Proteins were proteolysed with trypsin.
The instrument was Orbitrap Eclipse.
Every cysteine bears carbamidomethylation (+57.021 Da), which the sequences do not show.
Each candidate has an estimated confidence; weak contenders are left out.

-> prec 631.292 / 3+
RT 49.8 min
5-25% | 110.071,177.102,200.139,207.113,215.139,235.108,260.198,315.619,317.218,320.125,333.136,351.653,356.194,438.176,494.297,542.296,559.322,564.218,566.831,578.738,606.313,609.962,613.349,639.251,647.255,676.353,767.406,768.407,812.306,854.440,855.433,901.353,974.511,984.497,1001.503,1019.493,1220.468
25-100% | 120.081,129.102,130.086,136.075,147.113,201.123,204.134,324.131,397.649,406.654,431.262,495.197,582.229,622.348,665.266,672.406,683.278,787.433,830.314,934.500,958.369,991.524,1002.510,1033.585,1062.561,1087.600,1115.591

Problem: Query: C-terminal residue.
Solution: Lysine, symbol K.

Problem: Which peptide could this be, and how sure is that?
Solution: HGENGSTM(+15.99)AGFDIQNIGK
P(correct): 0.99

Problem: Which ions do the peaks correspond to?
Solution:
- b7-H2O+, 665.27
- y7+, 787.43
- Imm-F, 120.08
- y9+, 991.52
- b3+, 324.13
- b8-H2O++, 406.65
- y10+, 1062.56
- y2+, 204.13
- y6+, 672.41
- b7+, 683.28
- y1-H2O+, 129.10
- y8+, 934.50
- y1+, 147.11
- b8+, 830.31
- y4+, 431.26
- b10+, 958.37
- b5+, 495.20
- b6+, 582.23
- y1-NH3+, 130.09
- b6-H2O+, 564.22
- y5+, 559.32
- y5-NH3+, 542.30
- b12+, 1220.47
- y3+, 317.22
- prec-CH4SO+++, 609.96
- b7-H2O++, 333.14
- Imm-H, 110.07
- b9+, 901.35
- b8-H2O+, 812.31
- b4+, 438.18
- internal IQN, 356.19
- internal GFD, 320.13
Probable co-eluting peptide: EVAVRPDSFIK (2+), giving y2+ 260.20, y4+ 494.30, b7+ 767.41, b8+ 854.44, b9+ 1001.50